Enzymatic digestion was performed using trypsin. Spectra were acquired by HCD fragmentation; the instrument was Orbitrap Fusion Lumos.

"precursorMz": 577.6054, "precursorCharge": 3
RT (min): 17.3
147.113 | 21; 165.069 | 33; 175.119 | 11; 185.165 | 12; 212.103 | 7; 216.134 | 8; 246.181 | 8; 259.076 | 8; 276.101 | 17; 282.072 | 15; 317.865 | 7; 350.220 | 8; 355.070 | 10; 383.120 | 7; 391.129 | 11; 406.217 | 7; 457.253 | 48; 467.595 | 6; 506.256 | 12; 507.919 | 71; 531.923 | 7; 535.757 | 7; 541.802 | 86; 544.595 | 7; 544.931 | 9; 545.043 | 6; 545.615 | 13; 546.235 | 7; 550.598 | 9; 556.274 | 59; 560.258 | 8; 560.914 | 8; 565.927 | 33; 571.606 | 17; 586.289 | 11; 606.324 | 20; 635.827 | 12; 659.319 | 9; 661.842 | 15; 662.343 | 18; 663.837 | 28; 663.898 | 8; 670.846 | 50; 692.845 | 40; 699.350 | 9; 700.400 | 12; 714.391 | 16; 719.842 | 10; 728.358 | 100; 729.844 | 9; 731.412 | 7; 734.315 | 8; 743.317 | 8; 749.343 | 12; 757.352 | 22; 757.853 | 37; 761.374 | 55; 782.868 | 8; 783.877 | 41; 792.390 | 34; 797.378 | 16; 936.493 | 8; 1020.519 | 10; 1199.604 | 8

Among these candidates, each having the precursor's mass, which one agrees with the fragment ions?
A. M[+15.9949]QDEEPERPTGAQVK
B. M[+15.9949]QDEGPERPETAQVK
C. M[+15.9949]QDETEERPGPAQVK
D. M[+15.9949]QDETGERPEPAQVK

A fits best. b and y ions matched in the spectrum: 11 for A, 9 for B, 9 for C and 9 for D.

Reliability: near certain
What each peak is:
mz,ion
147.113,y1 +K
246.181,y2 +V
700.400,y7
541.802,y10^2+ +PER
606.324,y11^2+ +E
670.846,y12^2+ +E
728.358,y13^2+ +D
792.390,y14^2+ +Q
276.101,b2 +M[+15.9949]Q
391.129,b3 +D
743.317,b13^2+
661.842,y12-H2O^2+
719.842,y13-NH3^2+
783.877,y14-NH3^2+
212.103,b2-CH4SO
259.076,b2-NH3
734.315,b13-H2O^2+
556.274,precursor-CH4SO^3+
571.606,precursor-H2O^3+
662.343,y12-H2O^2+ isotope